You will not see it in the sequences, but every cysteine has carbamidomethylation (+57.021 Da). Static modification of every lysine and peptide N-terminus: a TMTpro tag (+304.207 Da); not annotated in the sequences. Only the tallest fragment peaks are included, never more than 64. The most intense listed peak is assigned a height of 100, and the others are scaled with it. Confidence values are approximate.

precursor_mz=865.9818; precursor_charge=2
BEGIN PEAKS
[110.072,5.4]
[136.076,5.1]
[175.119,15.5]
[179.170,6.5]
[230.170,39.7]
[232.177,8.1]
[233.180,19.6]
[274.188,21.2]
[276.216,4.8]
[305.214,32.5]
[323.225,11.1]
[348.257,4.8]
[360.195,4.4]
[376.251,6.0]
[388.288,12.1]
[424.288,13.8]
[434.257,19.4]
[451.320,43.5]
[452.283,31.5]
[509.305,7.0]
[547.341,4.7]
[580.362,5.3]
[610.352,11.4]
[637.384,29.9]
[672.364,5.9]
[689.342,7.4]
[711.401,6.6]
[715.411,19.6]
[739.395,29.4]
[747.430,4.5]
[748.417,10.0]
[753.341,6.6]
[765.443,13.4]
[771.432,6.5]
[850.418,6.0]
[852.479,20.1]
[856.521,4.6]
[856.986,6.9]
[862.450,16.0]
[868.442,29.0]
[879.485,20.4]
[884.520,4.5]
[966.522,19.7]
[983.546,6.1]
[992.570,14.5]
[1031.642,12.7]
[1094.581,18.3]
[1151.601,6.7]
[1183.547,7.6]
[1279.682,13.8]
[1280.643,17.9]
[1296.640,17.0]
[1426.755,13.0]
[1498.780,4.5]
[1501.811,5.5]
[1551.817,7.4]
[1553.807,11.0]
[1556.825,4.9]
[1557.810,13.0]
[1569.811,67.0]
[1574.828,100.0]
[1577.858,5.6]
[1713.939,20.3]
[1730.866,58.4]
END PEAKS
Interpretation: FGTELNQGEK 0.99
Modifications: only the fixed ones
Elemental formula: C64[13C]14H125N15[15N]4O24
Calculated monoisotopic mass: 1729.9496 Da
Precursor mass error: -0.3 ppm
Bonds covered: 9 of 9
Protein: Striatin-4 (STRN4, A0A9F5IWU0)
Position in protein: 18-27
Measured neutral mass: 1729.949 Da
Fragment annotation:
y_1	451.320
y_2	580.362
y_3	637.384
y_4	765.443
y_5	879.485
y_6	992.570
y_9	1279.682
b_1	452.283
b_2	509.305
b_3	610.352
b_4	739.395
b_5	852.479
b_6	966.522
b_7	1094.581
b_8	1151.601
b_9	1280.643
y_4-18	747.430
y_4-17	748.417
a_1	424.288
a_4	711.401
intact tag	305.214

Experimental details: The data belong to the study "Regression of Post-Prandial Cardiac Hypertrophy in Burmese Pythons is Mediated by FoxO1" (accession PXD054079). In terms of species, the sample is from Python bivittatus. The sample: material: heart ventricle tissue; mixed: pooled feeding timepoints (TMT multiplex). Proteins were proteolysed with trypsin. Data acquired on Q Exactive HF-X. Multiply charged fragments may be listed at their singly charged m/z, since the data were charge-deconvoluted.